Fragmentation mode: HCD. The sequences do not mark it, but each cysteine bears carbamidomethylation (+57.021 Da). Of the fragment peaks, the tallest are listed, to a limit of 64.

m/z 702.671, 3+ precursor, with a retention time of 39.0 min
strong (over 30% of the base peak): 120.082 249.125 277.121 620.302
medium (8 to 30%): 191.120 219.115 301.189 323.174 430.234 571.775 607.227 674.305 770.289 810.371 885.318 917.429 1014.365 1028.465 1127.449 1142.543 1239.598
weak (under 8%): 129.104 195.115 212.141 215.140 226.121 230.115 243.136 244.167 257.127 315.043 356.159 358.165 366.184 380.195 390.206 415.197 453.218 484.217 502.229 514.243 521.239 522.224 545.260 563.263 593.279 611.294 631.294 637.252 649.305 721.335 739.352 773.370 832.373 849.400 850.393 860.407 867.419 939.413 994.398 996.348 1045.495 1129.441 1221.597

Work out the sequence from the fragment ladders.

The 3+ precursor ion, m/z 702.671, has neutral mass 2104.991 Da.

The y ions, taken from the C-terminus, build up from water plus a proton (19.018):
y2 244.167: +225.149 = a gap consistent with K + P
y3 301.189: +57.022 = G
y4 430.234: +129.045 = E
y5 545.260: +115.026 = D
y6 674.305: +129.045 = E
y7 773.370: +99.065 = V
y8 860.407: +87.037 = S
y9 917.429: +57.022 = G
y10 1045.495: +128.066 = Q
y11 1142.543: +97.048 = P
y12 1239.598: +97.055 = P
From the final y ion to the full peptide (MH+): 866.40 = an unassigned stretch

b ladder, read from the N-terminal end, beginning with a proton (1.007):
b2 219.115: +218.108 = a gap consistent with A + F
b3 366.184: +147.069 = F
b4 453.218: +87.034 = S
b ion 739.352: +286.134 = an unassigned stretch

Joining the ladders at b 739.352 and y 1239.598: 128.06 = Q

Putting the steps together: [gap 218.108]FS[gap 286.134]QPPQGSVEDEG[gap 225.149]. This is not a full sequence.

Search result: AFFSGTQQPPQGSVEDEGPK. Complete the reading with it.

218.108 = AF (calculated 218.106)
286.134 = GTQ (calculated 286.128)
225.149 = PK (calculated 225.148)
Its calculated mass is 2104.970 Da, and the precursor gives 2104.991.

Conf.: almost certain
Peaks accounted for:
y12 2+	620.302
imm F	120.082
y9	917.429
y12	1239.598
a2	191.120
b2	219.115
y11 2+	571.775
y11	1142.543
y6	674.305
y4	430.234
y3	301.189
y10-NH3	1028.465
QPP internal	323.174
y8	860.407
b8-H2O	849.400
y7	773.370
y1-H2O	129.104
y5	545.260
QP internal	226.121
b6-H2O	593.279
b3	366.184
y10	1045.495
y11-NH3 2+	563.263
b7-H2O	721.335
b7	739.352
QQ internal	257.127
y2	244.167
y10-H2O 2+	514.243
PPQG internal	380.195
TQ internal	230.115
b4	453.218
PP internal	195.115
GTQQ internal	415.197